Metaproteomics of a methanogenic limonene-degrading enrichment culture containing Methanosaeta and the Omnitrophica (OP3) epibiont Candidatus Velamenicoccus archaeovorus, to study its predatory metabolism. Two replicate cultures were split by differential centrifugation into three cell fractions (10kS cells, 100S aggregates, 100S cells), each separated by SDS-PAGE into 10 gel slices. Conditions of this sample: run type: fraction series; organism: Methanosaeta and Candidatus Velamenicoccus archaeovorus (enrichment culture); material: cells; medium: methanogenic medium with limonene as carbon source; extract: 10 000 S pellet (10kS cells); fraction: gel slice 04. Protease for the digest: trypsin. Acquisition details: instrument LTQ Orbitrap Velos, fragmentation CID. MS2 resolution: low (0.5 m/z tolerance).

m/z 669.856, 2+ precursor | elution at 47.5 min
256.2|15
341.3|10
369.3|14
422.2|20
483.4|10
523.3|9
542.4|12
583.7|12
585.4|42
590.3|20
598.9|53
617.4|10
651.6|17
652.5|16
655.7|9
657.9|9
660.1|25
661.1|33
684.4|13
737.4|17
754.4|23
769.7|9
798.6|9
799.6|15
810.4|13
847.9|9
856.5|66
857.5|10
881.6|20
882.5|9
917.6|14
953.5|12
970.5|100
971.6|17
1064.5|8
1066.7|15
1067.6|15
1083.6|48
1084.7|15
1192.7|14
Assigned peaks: y3 422.2, y4 585.4, y5 684.4, y6 799.6, y7 856.5, y8 970.5, y9 1083.6, y9²⁺ 542.4, y10²⁺ 598.9, b3 256.2, b4 369.3, b5 483.4, b8 754.4, b9 917.6, b10 1064.5, b11 1192.7, y8-NH3 953.5, b6-NH3 523.3, b8-NH3 737.4, a4 341.3, parent-H2O²⁺ 661.1, y7 iso1 857.5, y8 iso1 971.6, y9 iso1 1084.7
Rank 1: AAILNGDVYFQK
Conf.: very strong, 99%
Modifications: none; Molecular formula: C62H95N15O18; Matched intensity: 73%; Backbone bonds with an ion: 10 of 11; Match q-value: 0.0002; Observed mass: 1337.697 Da